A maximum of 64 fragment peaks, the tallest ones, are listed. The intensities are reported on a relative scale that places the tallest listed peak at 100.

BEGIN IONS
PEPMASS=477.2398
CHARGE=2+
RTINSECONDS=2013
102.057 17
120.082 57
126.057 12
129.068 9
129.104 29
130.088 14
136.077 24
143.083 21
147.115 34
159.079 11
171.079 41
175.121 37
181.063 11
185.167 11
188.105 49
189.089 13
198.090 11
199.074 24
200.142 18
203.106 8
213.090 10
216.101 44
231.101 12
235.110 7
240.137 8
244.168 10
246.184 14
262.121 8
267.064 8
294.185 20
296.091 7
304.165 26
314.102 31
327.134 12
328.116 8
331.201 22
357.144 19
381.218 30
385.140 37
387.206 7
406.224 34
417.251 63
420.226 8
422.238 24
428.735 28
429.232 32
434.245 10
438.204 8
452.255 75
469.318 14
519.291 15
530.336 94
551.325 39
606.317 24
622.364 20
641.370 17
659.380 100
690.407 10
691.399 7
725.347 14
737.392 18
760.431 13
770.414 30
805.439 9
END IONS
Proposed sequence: ESDAVASFK, probability 0.99
PTMs: none
Chemical formula: C41H64N10O16
Mass error: +15.6 ppm
Intensity explained: 31%
Cleavages seen: 7 of 8
From protein: Isopentenyl-diphosphate delta-isomerase (fni, A0ABM9UYE7)
Residues: 107-115
Species: Leuconostoc gasicomitatum
Measured neutral mass: 952.465 Da
Residues the ladder does not order: E1-S2
Marked peaks:
| m/z | ion |
|---|---|
| 452.255 | y4 |
| 120.082 | imm. F |
| 551.325 | y5 |
| 385.140 | b4-H2O |
| 147.115 | y1 |
| 314.102 | b3-H2O |
| 381.218 | y3 |
| 129.104 | y1-H2O |
| 199.074 | b2-H2O |
| 294.185 | y2 |
| 622.364 | y6 |
| 737.392 | y7 |
| 102.057 | a1 |
| 130.088 | y1-NH3 |
| 189.089 | a2 |
| 434.245 | y4-H2O |

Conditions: Recorded for this sample: material: bacterial cells; medium: meat simulation medium; time: exponential growth phase. Protease for the digest: trypsin. Data were collected with HCD fragmentation on Q Exactive HF-X.